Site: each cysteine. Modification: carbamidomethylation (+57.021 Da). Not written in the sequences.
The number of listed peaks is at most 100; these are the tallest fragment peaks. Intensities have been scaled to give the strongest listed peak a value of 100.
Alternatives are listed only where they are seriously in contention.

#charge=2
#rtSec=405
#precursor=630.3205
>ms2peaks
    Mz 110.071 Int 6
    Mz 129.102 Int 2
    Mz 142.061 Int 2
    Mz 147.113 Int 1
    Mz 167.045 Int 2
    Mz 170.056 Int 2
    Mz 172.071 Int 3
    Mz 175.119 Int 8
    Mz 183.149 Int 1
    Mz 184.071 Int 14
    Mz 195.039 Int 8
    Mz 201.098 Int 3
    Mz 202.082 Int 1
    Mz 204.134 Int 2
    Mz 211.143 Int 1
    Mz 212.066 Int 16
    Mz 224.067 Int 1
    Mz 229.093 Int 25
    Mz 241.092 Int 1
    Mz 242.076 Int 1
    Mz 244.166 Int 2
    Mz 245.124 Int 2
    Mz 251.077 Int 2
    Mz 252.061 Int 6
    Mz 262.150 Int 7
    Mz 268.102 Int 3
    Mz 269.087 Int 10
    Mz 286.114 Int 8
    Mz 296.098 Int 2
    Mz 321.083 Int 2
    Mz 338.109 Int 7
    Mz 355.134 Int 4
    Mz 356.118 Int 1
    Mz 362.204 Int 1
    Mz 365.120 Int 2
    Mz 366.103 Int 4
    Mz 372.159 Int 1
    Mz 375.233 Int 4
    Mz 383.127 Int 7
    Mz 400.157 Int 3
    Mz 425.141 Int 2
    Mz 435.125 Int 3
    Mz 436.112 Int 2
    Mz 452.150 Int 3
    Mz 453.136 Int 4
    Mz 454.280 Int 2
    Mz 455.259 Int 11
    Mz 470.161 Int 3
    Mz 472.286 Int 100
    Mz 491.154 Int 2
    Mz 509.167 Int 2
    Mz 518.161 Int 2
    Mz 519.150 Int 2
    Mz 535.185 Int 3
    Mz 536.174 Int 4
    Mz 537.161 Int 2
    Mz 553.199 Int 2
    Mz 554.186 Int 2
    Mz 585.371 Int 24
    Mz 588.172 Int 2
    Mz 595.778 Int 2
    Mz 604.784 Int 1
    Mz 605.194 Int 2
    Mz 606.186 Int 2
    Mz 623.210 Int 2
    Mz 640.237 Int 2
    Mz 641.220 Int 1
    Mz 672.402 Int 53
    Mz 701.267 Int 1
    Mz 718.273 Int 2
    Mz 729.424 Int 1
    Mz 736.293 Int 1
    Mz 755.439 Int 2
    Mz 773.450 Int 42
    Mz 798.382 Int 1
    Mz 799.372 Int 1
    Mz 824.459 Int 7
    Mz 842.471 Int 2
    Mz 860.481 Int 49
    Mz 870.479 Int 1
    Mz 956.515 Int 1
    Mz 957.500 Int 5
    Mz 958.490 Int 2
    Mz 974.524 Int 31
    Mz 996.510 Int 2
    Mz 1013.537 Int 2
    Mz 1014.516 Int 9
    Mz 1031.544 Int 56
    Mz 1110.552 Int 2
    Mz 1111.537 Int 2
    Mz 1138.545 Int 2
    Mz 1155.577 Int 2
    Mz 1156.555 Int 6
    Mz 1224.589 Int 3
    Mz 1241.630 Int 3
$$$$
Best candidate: NNGNSTSLPLSR
Estimated confidence: 99%
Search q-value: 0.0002
Precursor neutral mass: 1258.626 Da
Residues whose order the peaks leave open: none
Identified fragments: 172.071 [internal-NG]; 175.119 [y1]; 183.149 [internal-LP-CO]; 184.071 [internal-NS-H2O]; 201.098 [a2]; 202.082 [internal-NS]; 211.143 [internal-LP]; 212.066 [b2-NH3]; 229.093 [b2]; 245.124 [y2-NH3]; 262.150 [y2]; 268.102 [b3-H2O]; 269.087 [b3-NH3]; 286.114 [b3]; 372.159 [a4]; 375.233 [y3]; 383.127 [b4-NH3]; 400.157 [b4]; 454.280 [y4-H2O]; 455.259 [y4-NH3]; 470.161 [b5-NH3]; 472.286 [y4]; 585.371 [y5]; 672.402 [y6]; 755.439 [y7-H2O]; 773.450 [y7]; 842.471 [y8-H2O]; 860.481 [y8]; 956.515 [y9-H2O]; 957.500 [y9-NH3]; 974.524 [y9]; 1013.537 [y10-H2O]; 1014.516 [y10-NH3]; 1031.544 [y10]

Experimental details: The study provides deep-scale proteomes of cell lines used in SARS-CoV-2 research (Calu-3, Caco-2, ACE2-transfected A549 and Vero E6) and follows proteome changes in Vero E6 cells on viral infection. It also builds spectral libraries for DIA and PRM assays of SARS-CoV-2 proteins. The protease here was trypsin. MS instrument: Orbitrap Fusion Lumos.